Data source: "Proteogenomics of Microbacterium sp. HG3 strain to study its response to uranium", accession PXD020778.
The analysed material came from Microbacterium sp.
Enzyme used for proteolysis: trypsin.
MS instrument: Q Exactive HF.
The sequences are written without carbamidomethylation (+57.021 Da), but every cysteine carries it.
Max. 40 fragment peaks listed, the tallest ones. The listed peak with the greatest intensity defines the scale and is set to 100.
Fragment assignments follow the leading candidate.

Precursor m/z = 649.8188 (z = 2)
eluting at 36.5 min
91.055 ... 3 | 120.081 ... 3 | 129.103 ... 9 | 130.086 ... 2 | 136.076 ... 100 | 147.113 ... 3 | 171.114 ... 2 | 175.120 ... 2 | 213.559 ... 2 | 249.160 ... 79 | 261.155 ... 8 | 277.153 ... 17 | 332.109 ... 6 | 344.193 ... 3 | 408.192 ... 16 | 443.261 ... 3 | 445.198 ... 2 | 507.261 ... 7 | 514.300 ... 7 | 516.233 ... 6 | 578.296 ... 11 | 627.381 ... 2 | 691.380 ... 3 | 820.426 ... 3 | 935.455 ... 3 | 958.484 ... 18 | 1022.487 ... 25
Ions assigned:
y1+ +K	147.113
y2+ +N	261.155
y3+ +M[+15.9949]	408.192
y4+ +V	507.261
y5+ +A	578.296
y6+ +I	691.380
y7+ +E	820.426
y8+ +D	935.455
y9+ +S	1022.487
b2+ +YL	277.153
y1-H2O+	129.103
y1-NH3+	130.086
y3-CH4SO+	344.193
y4-CH4SO+	443.261
y5-CH4SO+	514.300
y6-CH4SO+	627.381
y9-CH4SO+	958.484
a2+	249.160
internal AV	171.114
internal SDE	332.109
imm Y	136.076
Rank 1: YLSDEIAVM[+15.9949]NK (confidence 0.99)
Modified residues: oxidation on M9 | Chemical formula: C56H91N13O20S | Monoisotopic mass: 1297.6224 Da | Bonds covered: 9 of 10